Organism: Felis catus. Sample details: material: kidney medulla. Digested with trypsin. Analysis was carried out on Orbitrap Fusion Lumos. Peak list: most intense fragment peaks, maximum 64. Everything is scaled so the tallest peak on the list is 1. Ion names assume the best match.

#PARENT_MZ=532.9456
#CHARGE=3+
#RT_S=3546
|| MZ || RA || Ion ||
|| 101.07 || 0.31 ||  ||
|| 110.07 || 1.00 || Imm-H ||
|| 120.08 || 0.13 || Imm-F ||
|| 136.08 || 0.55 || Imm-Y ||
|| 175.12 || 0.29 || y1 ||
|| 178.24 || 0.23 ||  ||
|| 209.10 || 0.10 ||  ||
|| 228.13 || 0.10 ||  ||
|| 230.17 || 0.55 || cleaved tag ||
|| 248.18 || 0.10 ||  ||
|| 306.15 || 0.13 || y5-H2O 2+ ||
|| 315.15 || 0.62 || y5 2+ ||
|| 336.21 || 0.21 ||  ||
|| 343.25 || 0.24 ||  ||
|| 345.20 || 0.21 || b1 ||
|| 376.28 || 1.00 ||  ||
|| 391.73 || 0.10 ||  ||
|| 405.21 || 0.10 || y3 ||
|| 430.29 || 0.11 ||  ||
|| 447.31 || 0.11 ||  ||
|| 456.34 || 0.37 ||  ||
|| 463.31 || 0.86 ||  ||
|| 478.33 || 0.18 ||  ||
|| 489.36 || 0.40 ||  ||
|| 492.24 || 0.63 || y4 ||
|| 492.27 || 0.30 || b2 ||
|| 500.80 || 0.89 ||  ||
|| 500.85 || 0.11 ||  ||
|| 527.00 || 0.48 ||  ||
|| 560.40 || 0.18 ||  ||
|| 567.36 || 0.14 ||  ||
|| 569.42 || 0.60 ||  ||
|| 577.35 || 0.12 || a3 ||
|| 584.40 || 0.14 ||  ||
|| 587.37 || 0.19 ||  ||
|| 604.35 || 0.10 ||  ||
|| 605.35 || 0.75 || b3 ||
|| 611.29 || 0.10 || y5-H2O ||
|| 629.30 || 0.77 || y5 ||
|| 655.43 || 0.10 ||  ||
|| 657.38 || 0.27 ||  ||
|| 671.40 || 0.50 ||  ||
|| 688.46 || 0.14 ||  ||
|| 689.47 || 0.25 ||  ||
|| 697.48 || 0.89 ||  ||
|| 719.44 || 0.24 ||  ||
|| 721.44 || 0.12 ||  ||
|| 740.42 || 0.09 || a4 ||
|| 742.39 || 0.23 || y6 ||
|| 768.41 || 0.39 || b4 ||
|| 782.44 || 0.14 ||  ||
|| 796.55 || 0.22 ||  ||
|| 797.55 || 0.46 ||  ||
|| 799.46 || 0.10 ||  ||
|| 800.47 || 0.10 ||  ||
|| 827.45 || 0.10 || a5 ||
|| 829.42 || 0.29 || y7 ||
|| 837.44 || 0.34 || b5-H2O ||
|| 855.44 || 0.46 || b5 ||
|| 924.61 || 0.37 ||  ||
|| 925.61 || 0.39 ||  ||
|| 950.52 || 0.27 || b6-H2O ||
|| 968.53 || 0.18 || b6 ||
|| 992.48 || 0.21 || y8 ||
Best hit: [TMT6plex]-DFIYSLHSTER
P(correct): 0.99
Mods: a TMT 6/10/11-plex tag on the N-terminus
Chemical formula: C69[13C]4H110N17[15N]O22
Theoretical neutral mass: 1595.8147 Da
Precursor error: +0.2 ppm
Share of listed intensity explained: 43%
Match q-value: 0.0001
Protein match: Transmembrane protein 65 (TMEM65, A0ABI7YIX9)
Position in protein: 68-78
Taxon: Felis catus
Measured neutral mass: 1595.815 Da